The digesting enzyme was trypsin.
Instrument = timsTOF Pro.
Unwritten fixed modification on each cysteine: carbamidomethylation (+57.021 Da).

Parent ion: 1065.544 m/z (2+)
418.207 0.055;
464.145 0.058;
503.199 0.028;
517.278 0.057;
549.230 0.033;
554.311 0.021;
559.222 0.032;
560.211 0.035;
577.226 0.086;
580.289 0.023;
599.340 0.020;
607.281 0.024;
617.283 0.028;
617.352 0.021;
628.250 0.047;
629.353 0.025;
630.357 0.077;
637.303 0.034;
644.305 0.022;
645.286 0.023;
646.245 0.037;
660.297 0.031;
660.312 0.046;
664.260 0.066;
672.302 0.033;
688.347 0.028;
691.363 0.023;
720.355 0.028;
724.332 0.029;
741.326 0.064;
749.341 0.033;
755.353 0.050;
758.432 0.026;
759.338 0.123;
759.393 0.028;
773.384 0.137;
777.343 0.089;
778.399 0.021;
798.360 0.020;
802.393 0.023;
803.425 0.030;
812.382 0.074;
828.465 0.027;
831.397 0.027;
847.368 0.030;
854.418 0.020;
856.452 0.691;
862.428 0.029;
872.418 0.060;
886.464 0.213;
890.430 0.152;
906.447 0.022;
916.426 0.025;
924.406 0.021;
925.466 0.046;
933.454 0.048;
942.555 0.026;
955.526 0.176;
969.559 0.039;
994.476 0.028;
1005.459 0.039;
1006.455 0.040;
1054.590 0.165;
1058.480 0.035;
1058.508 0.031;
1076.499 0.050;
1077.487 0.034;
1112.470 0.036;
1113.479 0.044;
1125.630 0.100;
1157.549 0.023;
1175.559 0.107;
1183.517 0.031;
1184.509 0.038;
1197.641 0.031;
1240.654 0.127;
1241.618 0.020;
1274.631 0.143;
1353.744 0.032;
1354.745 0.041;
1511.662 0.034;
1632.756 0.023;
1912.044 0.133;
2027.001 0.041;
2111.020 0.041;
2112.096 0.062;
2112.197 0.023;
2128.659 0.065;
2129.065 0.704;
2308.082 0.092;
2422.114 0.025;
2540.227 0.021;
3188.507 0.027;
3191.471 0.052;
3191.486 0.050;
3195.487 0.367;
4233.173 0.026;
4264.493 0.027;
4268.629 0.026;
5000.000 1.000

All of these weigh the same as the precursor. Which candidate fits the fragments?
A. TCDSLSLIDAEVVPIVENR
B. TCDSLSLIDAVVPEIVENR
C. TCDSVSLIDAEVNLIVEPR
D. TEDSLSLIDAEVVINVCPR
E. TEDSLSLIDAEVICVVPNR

The answer is B. Compare the matched b and y ions: 14 for A, 19 for B, 1 for C, 0 for D and 0 for E.

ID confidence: 99%
Peak identities: y3 at 418.207 | b4 at 464.145 | y4 at 517.278 | y10-H2O^2+ at 554.311 | b5-H2O at 559.222 | b5 at 577.226 | y5 at 630.357 | b6-H2O at 646.245 | b6 at 664.260 | b7-H2O at 759.338 | y6 at 759.393 | b7 at 777.343 | y7 at 856.452 | b8-H2O at 872.418 | b8 at 890.430 | y8 at 955.526 | b9 at 1005.459 | b9 iso1 at 1006.455 | y9 at 1054.590 | b10-H2O at 1058.480 | b10 at 1076.499 | y10 at 1125.630 | b11-H2O at 1157.549 | b11 at 1175.559 | y11 at 1240.654 | b12 at 1274.631 | y12 at 1353.744 | y12 iso1 at 1354.745